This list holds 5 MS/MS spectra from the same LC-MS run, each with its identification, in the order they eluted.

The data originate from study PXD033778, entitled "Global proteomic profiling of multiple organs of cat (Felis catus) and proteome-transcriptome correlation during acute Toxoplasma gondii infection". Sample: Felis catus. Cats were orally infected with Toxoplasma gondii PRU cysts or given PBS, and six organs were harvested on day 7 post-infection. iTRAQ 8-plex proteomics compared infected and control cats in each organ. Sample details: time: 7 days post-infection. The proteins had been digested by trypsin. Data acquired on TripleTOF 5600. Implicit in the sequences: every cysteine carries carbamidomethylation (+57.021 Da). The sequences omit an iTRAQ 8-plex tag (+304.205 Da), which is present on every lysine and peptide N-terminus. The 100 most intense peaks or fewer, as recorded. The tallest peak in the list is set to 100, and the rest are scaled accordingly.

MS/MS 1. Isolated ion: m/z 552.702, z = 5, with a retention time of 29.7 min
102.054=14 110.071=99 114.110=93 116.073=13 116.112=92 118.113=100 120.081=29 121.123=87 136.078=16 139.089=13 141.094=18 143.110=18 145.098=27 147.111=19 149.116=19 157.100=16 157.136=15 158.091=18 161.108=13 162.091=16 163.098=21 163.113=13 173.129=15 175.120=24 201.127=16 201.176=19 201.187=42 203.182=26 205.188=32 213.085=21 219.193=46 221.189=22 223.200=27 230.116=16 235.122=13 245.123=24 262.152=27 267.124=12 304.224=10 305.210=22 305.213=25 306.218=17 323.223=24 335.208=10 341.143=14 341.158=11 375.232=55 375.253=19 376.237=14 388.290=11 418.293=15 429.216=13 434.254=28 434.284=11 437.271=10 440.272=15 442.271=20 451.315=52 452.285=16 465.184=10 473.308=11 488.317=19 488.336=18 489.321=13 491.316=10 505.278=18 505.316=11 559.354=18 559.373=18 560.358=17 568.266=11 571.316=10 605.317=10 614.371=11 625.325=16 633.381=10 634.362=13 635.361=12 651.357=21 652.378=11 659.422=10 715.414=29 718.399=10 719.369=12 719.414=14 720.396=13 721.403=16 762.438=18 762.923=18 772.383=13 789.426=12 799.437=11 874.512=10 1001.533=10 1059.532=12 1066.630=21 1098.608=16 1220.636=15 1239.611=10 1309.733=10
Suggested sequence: EAEKLESEHPDQAQAILSR
Reliability: 0.99
Other candidates: none
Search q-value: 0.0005 | From protein: Spectrin beta chain (SPTBN1, A0ABI7VQT8)
Fragment assignments: 102.054 -> immonium E | 110.071 -> immonium H | 114.110 -> tag reporter | 116.112 -> tag reporter | 118.113 -> tag reporter | 121.123 -> tag reporter | 158.091 -> y1-NH3 | 175.120 -> y1 | 245.123 -> y2-NH3 | 262.152 -> y2 | 305.213 -> intact tag | 335.208 -> y6-H2O(2+) | 341.143 -> internal PDQ | 375.232 -> y3 | 376.237 -> y3 iso1 | 434.254 -> b1 | 488.317 -> y4 | 489.321 -> y4 iso1 | 559.354 -> y5 | 625.325 -> b11(3+) | 762.923 -> b8(2+) | 1001.533 -> y9 | 1066.630 -> b4 | 1098.608 -> y10

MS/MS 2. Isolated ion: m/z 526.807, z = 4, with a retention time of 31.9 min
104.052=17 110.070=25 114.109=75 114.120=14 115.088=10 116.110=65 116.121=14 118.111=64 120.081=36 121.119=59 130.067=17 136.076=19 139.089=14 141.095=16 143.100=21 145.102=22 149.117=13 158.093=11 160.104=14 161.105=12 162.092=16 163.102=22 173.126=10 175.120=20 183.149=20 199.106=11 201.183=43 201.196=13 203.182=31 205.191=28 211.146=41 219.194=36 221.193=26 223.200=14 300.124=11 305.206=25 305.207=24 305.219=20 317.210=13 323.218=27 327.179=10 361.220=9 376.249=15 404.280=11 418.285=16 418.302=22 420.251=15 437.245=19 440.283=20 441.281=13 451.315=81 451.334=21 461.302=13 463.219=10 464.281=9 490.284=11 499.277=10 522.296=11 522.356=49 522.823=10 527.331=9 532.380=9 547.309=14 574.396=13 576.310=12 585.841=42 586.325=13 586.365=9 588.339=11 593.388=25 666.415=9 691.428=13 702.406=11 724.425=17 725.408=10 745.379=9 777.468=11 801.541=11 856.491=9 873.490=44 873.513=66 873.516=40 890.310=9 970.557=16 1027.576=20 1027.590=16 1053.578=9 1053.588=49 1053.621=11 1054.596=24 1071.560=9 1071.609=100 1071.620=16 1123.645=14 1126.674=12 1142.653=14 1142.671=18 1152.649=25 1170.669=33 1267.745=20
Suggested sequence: LRPSDPTVPLMAAK
Reliability: 0.90
Other candidates: none
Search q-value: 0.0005 | From protein: Tetratricopeptide repeat protein 7 N-terminal domain-containing protein (TTC7A, A0ABI7X4J8)
Fragment assignments: 104.052 -> immonium M | 114.109 -> tag reporter | 114.120 -> tag reporter | 116.110 -> tag reporter | 116.121 -> tag reporter | 118.111 -> tag reporter | 121.119 -> tag reporter | 418.302 -> b1 | 451.315 -> y1 | 522.356 -> y2 | 574.396 -> b2 | 585.841 -> b8(2+) | 593.388 -> y3 | 724.425 -> y4 | 856.491 -> b5-NH3 | 873.513 -> b5 | 970.557 -> b6 | 1053.588 -> b7-H2O | 1054.596 -> b7-H2O iso1 | 1071.609 -> b7 | 1152.649 -> b8-H2O | 1170.669 -> b8 | 1267.745 -> b9

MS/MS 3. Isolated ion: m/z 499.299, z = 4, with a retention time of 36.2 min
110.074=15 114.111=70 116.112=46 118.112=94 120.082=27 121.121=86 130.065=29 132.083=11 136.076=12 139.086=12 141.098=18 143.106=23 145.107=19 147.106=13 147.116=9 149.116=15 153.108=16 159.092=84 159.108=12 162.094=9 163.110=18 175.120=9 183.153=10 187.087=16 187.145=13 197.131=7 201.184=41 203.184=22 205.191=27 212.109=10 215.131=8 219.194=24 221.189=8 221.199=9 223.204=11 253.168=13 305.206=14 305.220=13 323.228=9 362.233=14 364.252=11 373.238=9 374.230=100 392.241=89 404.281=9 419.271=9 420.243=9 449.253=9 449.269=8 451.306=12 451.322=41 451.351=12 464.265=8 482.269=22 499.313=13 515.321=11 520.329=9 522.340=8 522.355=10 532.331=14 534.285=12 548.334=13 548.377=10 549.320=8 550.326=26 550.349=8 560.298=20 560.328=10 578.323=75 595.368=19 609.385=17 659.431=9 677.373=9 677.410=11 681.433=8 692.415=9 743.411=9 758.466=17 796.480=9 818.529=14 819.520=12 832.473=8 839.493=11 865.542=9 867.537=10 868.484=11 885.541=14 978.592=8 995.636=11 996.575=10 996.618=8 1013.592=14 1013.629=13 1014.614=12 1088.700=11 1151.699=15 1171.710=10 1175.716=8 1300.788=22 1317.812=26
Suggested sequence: SWVQTLRPLSAK
Reliability: 0.90
Other candidates: none
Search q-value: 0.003 | From protein: Tripeptidyl-peptidase 2 (TPP2, A0ABI7WPX7)
Fragment assignments: 114.111 -> tag reporter | 116.112 -> tag reporter | 118.112 -> tag reporter | 121.121 -> tag reporter | 159.092 -> immonium W | 253.168 -> y2-NH3(2+) | 364.252 -> a1 | 392.241 -> b1 | 451.322 -> y1 | 522.355 -> y2 | 550.326 -> a2 | 578.323 -> b2 | 609.385 -> y3 | 819.520 -> y5 | 1088.700 -> y7 | 1300.788 -> y9-NH3 | 1317.812 -> y9

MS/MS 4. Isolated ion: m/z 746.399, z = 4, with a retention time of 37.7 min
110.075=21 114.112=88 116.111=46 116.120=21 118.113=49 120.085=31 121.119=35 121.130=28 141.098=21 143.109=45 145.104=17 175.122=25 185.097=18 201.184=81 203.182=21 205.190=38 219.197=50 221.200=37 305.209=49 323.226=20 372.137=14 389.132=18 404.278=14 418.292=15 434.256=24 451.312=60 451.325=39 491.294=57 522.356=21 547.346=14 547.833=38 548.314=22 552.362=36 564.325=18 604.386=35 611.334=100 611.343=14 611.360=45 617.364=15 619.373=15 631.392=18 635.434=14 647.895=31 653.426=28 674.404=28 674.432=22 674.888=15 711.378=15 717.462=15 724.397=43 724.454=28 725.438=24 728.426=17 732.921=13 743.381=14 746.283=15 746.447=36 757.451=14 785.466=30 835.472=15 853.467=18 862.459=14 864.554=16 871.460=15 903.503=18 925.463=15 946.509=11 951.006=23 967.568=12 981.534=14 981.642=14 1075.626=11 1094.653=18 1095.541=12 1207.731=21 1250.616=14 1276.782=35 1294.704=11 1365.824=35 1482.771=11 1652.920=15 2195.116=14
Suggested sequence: KEDLISAFGTDDQTEICK
Reliability: 0.99
Other candidates: none
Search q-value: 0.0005 | From protein: Ribosome maturation protein SBDS (SBDS, A0ABI7XM75)
Fragment assignments: 114.112 -> tag reporter | 116.111 -> tag reporter | 116.120 -> tag reporter | 118.113 -> tag reporter | 121.119 -> tag reporter | 305.209 -> intact tag | 451.312 -> y1 | 491.294 -> b3(2+) | 547.833 -> b4(2+) | 604.386 -> b5(2+) | 611.343 -> y2 | 647.895 -> b6(2+) | 674.404 -> b7-H2O(2+) | 674.888 -> b7-NH3(2+) | 785.466 -> b9(2+) | 835.472 -> y4-H2O | 853.467 -> y4 | 951.006 -> b12(2+) | 1094.653 -> b4 | 1207.731 -> b5 | 1276.782 -> b6-H2O | 1365.824 -> b7 | 1652.920 -> b10-H2O

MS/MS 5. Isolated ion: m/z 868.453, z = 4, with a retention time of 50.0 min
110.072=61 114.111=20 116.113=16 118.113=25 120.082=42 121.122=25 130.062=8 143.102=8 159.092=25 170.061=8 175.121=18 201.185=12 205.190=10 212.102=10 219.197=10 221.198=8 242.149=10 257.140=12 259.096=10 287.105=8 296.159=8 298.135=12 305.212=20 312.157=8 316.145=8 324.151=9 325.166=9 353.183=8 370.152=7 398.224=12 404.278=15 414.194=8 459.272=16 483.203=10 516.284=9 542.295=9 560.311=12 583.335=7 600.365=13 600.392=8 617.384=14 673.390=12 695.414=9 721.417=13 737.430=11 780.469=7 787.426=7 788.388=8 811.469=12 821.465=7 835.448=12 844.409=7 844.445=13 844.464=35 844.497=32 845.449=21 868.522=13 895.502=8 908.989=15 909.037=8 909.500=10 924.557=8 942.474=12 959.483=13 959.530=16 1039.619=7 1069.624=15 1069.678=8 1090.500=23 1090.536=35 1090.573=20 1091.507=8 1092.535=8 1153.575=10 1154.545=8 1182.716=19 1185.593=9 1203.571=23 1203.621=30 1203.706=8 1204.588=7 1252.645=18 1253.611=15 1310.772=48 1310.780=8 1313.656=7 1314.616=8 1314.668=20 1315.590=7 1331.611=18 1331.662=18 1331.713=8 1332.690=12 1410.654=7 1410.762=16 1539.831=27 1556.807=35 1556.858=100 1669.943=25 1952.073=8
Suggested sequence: VGRPNLQLQMDIFHWQIMDGNLTGNIR
Reliability: 0.99
Other candidates: none
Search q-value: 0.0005 | From protein: Hydroxypyruvate isomerase (putative) (HYI, A0ABI8AF89)
Fragment assignments: 110.072 -> immonium H | 114.111 -> tag reporter | 116.113 -> tag reporter | 118.113 -> tag reporter | 121.122 -> tag reporter | 159.092 -> immonium W | 175.121 -> y1 | 212.102 -> internal PN | 242.149 -> internal LQ | 305.212 -> intact tag | 404.278 -> b1 | 459.272 -> y4 | 542.295 -> y5-H2O | 560.311 -> y5 | 600.365 -> b3-NH3 | 673.390 -> y6 | 721.417 -> b10(2+) | 787.426 -> y7 | 811.469 -> b5-NH3 | 844.464 -> y8 | 908.989 -> b13(2+) | 924.557 -> b6-NH3 | 942.474 -> y9-NH3 | 959.483 -> y9 | 1069.624 -> b7 | 1090.536 -> y10 | 1182.716 -> b8 | 1185.593 -> y11-H2O | 1203.621 -> y11 | 1310.780 -> b9 | 1313.656 -> y12-H2O | 1314.668 -> y12-NH3 | 1331.662 -> y12 | 1539.831 -> b11-NH3 | 1556.858 -> b11 | 1669.943 -> b12